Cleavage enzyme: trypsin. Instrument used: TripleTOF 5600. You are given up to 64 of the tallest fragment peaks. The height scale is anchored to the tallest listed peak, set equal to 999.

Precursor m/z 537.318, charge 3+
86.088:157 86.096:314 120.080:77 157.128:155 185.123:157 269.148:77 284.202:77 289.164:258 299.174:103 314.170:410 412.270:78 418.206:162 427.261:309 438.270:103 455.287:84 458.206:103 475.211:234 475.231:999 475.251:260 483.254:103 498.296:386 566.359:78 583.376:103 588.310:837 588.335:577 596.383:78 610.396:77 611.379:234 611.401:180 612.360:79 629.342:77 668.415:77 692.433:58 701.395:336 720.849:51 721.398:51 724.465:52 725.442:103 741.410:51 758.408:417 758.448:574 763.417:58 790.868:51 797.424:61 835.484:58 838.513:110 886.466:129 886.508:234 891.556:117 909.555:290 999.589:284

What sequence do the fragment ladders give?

Precursor: m/z 537.318; charge: 3+; neutral mass: 1608.932 Da.

Series: y; read from: C-terminus; start: water plus a proton (19.018):
y2 289.164: +270.146 = a mass that would fit N + R
y3 418.206: +129.042 = E
y4 475.231: +57.025 = G
y5 588.310: +113.079 = L/I
y6 701.395: +113.085 = L/I
y7 758.408: +57.013 = G
y8 886.466: +128.058 = Q
Step from the last y ion to MH+: 723.47 = a stretch that the mass alone does not identify

b series, read from the N-terminus, starting from a proton (1.007):
b? 314.170: +313.163 = a stretch that the mass alone does not identify
b? 427.261: +113.091 = L/I
b? 498.296: +71.035 = A
b? 611.379: +113.083 = L/I
b? 724.465: +113.086 = L/I
b? 909.555: +185.090 = a mass that would fit A + N, or G + Q

Sequence with mass gaps: {313.163}LALLQGLLGE{270.146}. Any L could be I.

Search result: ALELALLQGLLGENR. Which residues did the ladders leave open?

ALE accounts for the 313.163 gap (calc. 313.164).
NR accounts for the 270.146 gap (calc. 270.144).
The peptide's calculated mass is 1608.920 Da.

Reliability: 99%
Annotation:
immonium L/I: 86.096
y2+: 289.164
LQG internal: 299.174
b3+: 314.170
y3+: 418.206
b4+: 427.261
y4-NH3+: 458.206
y4+: 475.231
b5+: 498.296
y5+: 588.310
b6+: 611.379
y6+: 701.395
b7+: 724.465
y7+: 758.408
b8-NH3+: 835.484
y8+: 886.466
b9+: 909.555